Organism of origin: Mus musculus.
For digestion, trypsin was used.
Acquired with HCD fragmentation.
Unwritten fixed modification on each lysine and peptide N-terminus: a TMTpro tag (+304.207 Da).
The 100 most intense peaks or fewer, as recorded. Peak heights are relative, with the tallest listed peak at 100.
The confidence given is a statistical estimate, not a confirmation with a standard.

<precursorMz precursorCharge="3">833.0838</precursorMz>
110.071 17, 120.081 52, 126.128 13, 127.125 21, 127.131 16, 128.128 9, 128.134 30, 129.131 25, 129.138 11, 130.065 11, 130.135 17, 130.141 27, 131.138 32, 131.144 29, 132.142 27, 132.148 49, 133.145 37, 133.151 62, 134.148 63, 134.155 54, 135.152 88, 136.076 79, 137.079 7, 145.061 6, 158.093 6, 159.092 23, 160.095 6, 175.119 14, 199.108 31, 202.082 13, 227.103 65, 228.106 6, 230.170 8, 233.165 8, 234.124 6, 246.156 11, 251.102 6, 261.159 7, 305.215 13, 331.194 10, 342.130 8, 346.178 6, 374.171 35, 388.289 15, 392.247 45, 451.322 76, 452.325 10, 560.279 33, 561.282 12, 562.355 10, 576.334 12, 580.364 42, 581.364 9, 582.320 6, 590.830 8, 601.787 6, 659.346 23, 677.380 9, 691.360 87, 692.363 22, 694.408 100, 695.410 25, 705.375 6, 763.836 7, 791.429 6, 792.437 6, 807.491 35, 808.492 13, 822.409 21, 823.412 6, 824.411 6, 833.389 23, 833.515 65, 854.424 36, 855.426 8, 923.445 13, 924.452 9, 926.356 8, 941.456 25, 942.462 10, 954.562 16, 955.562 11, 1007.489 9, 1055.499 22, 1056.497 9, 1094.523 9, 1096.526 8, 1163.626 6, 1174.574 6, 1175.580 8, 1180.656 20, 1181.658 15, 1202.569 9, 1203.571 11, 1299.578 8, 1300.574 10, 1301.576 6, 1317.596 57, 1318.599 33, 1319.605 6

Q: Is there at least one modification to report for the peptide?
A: Modifications to report: none.

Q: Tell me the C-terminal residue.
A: Lysine (K).

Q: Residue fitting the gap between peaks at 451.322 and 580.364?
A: The difference is 129.042, which corresponds to glutamate (E), residue mass 129.043.

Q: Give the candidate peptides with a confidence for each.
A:
1. SPSDYSNFDPEFLNEK (99%)

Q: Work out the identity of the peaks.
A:
451.322 → y1
580.364 → y2
694.408 → y3
807.491 → y4
954.562 → y5
1180.656 → y7
590.830 → y7^2+
392.247 → b1
576.334 → b3
691.360 → b4
854.424 → b5
941.456 → b6
1055.499 → b7
1202.569 → b8
1317.596 → b9
562.355 → y2-H2O
677.380 → y3-NH3
1163.626 → y7-NH3
582.320 → y7-NH3^2+
923.445 → b6-H2O
1299.578 → b9-H2O
1300.574 → b9-NH3
1174.574 → a8
199.108 → internal-PE-CO
202.082 → internal-SN
227.103 → internal-PE
233.165 → internal-FL-CO
251.102 → internal-YS
261.159 → internal-FL
342.130 → internal-DPE
374.171 → internal-PEF
120.081 → immonium F
136.076 → immonium Y
305.215 → tag ion
126.128 → reporter ion
127.125 → reporter ion
127.131 → reporter ion
128.128 → reporter ion
128.134 → reporter ion
129.131 → reporter ion
129.138 → reporter ion
130.135 → reporter ion
130.141 → reporter ion
131.138 → reporter ion
131.144 → reporter ion
132.142 → reporter ion
132.148 → reporter ion
133.145 → reporter ion
133.151 → reporter ion
134.148 → reporter ion
134.155 → reporter ion
135.152 → reporter ion
137.079 → immonium Y isotope
228.106 → internal-PE isotope
452.325 → y1 isotope
581.364 → y2 isotope
692.363 → b4 isotope
695.410 → y3 isotope
808.492 → y4 isotope
855.426 → b5 isotope
924.452 → b6-H2O isotope
942.462 → b6 isotope
955.562 → y5 isotope
1056.497 → b7 isotope
1175.580 → a8 isotope
1181.658 → y7 isotope
1203.571 → b8 isotope
1301.576 → b9-NH3 isotope
1318.599 → b9 isotope
1319.605 → b9 2nd isotope

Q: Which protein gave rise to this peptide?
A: Protein kinase C delta type (Prkcd, P28867), residues 624 to 639.

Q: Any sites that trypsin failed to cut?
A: Count: 0.